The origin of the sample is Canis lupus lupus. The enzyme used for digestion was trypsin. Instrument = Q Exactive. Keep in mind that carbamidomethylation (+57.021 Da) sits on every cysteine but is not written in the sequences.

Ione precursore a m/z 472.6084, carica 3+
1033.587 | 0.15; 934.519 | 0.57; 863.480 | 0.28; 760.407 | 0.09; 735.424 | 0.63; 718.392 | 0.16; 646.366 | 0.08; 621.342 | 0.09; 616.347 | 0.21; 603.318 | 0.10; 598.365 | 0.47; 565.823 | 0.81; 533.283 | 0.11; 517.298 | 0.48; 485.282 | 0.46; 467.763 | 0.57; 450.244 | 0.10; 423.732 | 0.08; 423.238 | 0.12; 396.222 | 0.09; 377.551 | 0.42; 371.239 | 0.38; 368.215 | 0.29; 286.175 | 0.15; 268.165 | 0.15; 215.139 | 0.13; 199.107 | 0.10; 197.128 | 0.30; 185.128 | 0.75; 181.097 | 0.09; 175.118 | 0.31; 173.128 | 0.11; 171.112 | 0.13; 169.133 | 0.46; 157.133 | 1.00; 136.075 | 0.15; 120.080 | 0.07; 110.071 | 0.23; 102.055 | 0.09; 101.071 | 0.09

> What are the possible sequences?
{"ALTPVAQHLNPVR": "confident"}

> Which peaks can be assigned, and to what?
y(1)	175.118
y(3)	371.239
y(4)	485.282
y(5)	598.365
y(6)	735.424
y(6)++	368.215
y(7)	863.480
y(8)	934.519
y(8)++	467.763
y(9)	1033.587
y(9)++	517.298
y(10)++	565.823
y(10)+++	377.551
y(11)++	616.347
b(2)	185.128
b(3)	286.175
y(6)-NH3	718.392
y(7)-NH3++	423.732
b(3)-H2O	268.165
a(2)	157.133
int(PV-CO)	169.133
int(VA)	171.112
int(TP-H2O)	181.097
int(PV)	197.128
int(TP)	199.107
int(LT)	215.139
int(PVAQ)	396.222
int(AQHL)	450.244
int(PVAQH)	533.283
int(PVAQHL)	646.366
imm. Q	101.071
imm. H	110.071